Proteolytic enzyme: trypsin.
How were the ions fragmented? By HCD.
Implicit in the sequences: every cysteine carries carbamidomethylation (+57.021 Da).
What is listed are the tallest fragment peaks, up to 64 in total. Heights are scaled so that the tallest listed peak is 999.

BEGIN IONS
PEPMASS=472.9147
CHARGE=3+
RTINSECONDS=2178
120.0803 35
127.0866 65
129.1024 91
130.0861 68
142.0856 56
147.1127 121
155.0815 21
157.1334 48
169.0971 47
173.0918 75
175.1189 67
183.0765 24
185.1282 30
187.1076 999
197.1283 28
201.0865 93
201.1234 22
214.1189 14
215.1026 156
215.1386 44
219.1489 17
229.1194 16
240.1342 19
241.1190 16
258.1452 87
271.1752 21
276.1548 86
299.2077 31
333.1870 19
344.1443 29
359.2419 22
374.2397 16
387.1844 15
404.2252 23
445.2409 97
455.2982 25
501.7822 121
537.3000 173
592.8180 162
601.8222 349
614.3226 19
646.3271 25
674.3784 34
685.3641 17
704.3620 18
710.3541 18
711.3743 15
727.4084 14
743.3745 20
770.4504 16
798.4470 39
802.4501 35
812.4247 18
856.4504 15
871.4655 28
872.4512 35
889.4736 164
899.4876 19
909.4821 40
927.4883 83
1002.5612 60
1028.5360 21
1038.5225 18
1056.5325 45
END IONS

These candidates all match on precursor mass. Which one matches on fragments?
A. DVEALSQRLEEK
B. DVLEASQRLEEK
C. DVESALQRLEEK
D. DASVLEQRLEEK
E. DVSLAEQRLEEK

(A)
Count the b and y ions that match: 11 for A, 8 for B, 8 for C, 4 for D and 6 for E.

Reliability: very strong
Fragment assignments: 129.1024 y1-H2O, 130.0861 y1-NH3, 147.1127 y1, 157.1334 AL-CO internal, 173.0918 EA-CO internal, 183.0765 EA-H2O internal, 185.1282 AL internal, 187.1076 a2, 201.0865 EA internal, 201.1234 LS internal, 215.1026 b2, 229.1194 VE internal, 258.1452 y2-H2O, 276.1548 y2, 344.1443 b3, 387.1844 y3-H2O, 445.2409 y7^2, 501.7822 y8^2, 537.3000 y9^2, 592.8180 y10-H2O^2, 601.8222 y10^2, 674.3784 y5, 871.4655 y7-H2O, 872.4512 y7-NH3, 889.4736 y7, 1002.5612 y8